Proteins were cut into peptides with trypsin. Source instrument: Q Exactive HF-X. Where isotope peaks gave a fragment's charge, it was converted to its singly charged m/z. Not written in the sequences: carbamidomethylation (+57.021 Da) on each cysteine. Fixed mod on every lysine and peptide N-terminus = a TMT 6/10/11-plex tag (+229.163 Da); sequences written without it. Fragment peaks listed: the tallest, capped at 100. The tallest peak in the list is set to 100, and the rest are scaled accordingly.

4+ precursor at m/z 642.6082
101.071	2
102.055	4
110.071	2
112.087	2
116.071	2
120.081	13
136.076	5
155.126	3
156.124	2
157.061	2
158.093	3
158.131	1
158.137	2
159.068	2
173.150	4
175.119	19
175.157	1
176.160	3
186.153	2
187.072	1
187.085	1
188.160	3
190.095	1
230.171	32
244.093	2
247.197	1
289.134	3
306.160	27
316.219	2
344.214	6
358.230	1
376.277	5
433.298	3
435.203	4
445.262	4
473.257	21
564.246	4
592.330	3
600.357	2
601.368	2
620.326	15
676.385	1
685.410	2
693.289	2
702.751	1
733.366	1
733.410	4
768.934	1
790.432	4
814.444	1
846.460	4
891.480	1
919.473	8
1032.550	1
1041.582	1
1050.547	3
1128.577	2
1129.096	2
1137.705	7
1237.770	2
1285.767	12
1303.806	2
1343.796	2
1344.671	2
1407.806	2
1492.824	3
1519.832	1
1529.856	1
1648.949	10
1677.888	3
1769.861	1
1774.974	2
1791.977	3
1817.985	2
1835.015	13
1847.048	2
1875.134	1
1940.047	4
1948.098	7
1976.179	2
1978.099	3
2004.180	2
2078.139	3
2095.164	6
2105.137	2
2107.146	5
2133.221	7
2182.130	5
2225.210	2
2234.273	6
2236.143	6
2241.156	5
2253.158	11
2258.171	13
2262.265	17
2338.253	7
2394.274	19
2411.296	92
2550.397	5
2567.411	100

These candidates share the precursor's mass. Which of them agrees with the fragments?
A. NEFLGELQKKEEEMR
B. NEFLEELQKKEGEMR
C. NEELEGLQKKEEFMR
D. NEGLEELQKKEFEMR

Select A (NEFLGELQKKEEEMR). Looking at matched b and y ions, we get 22 for A, 12 for B, 6 for C and 8 for D.

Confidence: very strong
Interpreted peaks:
- 101.07: Q immonium
- 102.06: E immonium
- 112.09: R-NH3 immonium
- 120.08: F immonium
- 158.09: y1-NH3
- 175.12: y1
- 230.17: whole tag
- 289.13: y2-NH3
- 306.16: y2
- 316.22: a1
- 344.21: b1
- 435.20: y3
- 445.26: a2
- 473.26: b2
- 564.25: y4
- 592.33: a3
- 620.33: b3
- 693.29: y5
- 733.41: b4
- 790.43: b5
- 891.48: a6
- 919.47: b6
- 1032.55: b7
- 1050.55: y6
- 1407.81: y7
- 1648.95: y9
- 1817.99: y11-NH3
- 1835.02: y11
- 1875.13: b10
- 1948.10: y12
- 1976.18: a11
- 2004.18: b11
- 2078.14: y13-NH3
- 2095.16: y13
- 2133.22: b12
- 2234.27: a13
- 2262.27: b13
- 2567.41: parent